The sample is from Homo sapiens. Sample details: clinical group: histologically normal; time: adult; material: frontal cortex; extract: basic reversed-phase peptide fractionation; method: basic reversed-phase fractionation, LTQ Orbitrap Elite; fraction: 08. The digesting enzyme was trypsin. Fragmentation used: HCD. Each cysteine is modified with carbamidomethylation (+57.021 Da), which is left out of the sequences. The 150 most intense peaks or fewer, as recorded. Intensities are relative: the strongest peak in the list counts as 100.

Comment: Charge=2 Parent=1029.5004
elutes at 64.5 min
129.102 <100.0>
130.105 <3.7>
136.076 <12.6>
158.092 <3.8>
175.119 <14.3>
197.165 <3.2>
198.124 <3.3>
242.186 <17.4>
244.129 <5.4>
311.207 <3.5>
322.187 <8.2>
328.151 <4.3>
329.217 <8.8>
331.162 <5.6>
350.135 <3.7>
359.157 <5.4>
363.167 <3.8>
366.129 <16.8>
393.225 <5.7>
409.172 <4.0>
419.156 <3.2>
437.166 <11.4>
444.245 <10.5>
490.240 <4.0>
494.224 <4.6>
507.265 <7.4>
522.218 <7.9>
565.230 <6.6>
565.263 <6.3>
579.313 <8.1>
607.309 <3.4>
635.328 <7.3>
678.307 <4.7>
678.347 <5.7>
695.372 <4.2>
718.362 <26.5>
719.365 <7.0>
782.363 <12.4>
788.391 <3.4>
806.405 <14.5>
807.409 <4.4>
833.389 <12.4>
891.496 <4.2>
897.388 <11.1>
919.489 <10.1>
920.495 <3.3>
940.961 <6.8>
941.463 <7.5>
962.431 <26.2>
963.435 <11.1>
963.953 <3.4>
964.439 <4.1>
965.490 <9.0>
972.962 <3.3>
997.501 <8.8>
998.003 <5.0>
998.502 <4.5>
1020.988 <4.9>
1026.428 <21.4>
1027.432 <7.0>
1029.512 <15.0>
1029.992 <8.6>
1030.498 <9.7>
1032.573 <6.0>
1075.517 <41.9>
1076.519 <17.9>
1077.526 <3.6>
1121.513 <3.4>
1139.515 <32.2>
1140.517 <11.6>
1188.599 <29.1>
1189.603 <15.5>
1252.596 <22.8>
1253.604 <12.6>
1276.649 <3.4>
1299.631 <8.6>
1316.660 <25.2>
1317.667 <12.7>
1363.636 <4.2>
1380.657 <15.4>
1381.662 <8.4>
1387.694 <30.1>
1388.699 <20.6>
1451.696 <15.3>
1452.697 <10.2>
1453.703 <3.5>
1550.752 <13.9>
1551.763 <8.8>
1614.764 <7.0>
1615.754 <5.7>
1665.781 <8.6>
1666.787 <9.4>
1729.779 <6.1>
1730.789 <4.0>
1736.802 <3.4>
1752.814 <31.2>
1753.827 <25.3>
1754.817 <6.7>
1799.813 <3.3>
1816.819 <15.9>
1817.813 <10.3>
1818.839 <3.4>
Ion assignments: Imm-Y at 136.08; y1-NH3 at 158.09; y1 at 175.12; b2 at 242.19; b3-H2O at 311.21; y2 at 322.19; b3 at 329.22; internal-KSD at 331.16; internal-DYA at 350.14; internal-YAQ at 363.17; internal-SDY at 366.13; y3 at 393.23; internal-SDYA at 437.17; b4 at 444.25; y4-NH3 at 490.24; internal-KSDY at 494.22; y4 at 507.27; a5 at 579.31; b5 at 607.31; y5 at 635.33; b6 at 678.35; y6-CH4SO at 718.36; y6-CH4SO+i at 719.37; y6 at 782.36; b7-H2O at 788.39; b7 at 806.41; b7+i at 807.41; b14^2 at 833.39; a8 at 891.50; y7 at 897.39; b8 at 919.49; b8+i at 920.50; y16-CH4SO^2 at 940.96; y16-CH4SO^2+i at 941.46; y8-CH4SO at 962.43; y8-CH4SO+i at 963.44; y16-H2O^2 at 963.95; y8-CH4SO+2i at 964.44; y16^2 at 972.96; prec-CH4SO^2 at 997.50; prec-CH4SO^2+i at 998.00; prec-CH4SO^2+2i at 998.50; prec-NH3^2 at 1020.99; y8 at 1026.43; y8+i at 1027.43; b9 at 1032.57; y9-CH4SO at 1075.52; y9-CH4SO+i at 1076.52; y9-CH4SO+2i at 1077.53; y9-H2O at 1121.51; y9 at 1139.52; y9+i at 1140.52; y10-CH4SO at 1188.60; y10-CH4SO+i at 1189.60; y10 at 1252.60; y10+i at 1253.60; b11 at 1276.65; y11-CH4SO at 1316.66; y11-CH4SO+i at 1317.67; y11-NH3 at 1363.64; y11 at 1380.66; y11+i at 1381.66; y12-CH4SO at 1387.69; y12-CH4SO+i at 1388.70; y12 at 1451.70; y12+i at 1452.70; y12+2i at 1453.70; y13-CH4SO at 1550.75; y13-CH4SO+i at 1551.76; y13 at 1614.76; y13+i at 1615.75; b14 at 1665.78; b14+i at 1666.79; y14 at 1729.78; y14+i at 1730.79; b15 at 1736.80; y15-CH4SO at 1752.81; y15-CH4SO+i at 1753.83; y15-CH4SO+2i at 1754.82; y15 at 1816.82; y15+i at 1817.81
Putative peptide: IKSDYAQLLEDM[+15.9949]QNAFR
Confidence in the match: very high, 99%
Error: -1.2 ppm
Intensity explained: 80%
Source protein: V-type proton ATPase catalytic subunit A (ATP6V1A, P38606)
Taxon: Homo sapiens
Neutral mass: 2056.986 Da
Residues the ladder does not order: none